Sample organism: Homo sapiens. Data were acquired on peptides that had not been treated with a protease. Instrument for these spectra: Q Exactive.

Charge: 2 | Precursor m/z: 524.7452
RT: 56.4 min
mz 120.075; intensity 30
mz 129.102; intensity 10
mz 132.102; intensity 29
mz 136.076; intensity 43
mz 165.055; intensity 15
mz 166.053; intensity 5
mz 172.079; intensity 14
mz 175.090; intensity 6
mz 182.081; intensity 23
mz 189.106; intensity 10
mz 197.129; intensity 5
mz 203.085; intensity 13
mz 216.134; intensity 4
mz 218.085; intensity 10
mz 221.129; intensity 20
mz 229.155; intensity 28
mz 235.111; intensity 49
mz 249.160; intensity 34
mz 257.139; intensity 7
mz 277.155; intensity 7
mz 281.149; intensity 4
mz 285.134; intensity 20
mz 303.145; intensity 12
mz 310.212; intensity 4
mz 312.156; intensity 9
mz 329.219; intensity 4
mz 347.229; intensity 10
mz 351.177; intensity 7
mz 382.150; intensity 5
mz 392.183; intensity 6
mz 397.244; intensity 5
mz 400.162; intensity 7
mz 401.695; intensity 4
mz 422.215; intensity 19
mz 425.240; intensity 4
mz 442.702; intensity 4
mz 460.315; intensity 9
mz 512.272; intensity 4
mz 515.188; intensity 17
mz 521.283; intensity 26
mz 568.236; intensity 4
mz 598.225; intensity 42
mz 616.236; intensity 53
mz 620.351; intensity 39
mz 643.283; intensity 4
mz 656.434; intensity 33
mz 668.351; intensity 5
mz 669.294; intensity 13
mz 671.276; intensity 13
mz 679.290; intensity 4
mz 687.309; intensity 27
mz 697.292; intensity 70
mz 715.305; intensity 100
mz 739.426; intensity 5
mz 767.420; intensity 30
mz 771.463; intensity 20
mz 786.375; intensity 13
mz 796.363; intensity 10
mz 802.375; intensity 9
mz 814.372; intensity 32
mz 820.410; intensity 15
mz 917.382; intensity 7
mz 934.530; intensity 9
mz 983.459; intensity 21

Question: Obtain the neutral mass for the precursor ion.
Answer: With 1.00728 as the proton mass, (m/z − 1.00728) × 2 = 1047.476 Da.

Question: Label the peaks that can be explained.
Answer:
| m/z | ion |
|---|---|
| 132.102 | y1 +L |
| 235.111 | y2 +C |
| 285.134 | b2 +HF |
| 400.162 | b3 +D |
| 515.188 | b4 +D |
| 616.236 | b5 +T |
| 715.305 | b6 +V |
| 814.372 | b7 +V |
| 917.382 | b8 +C |
| 382.150 | b3-H2O |
| 598.225 | b5-H2O |
| 697.292 | b6-H2O |
| 796.363 | b7-H2O |
| 257.139 | a2 |
| 687.309 | a6 |
| 786.375 | a7 |
| 175.090 | VC-CO internal |
| 203.085 | VC internal |

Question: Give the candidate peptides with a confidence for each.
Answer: HFDDTVVCL
Posterior probability: 0.99
Probably mixed in: LYDPVISKL/2 at m/z 524.31, with b2 277.155, y3 347.229, b3 392.183, y4 460.315, y6 656.434, y7 771.463, y8 934.530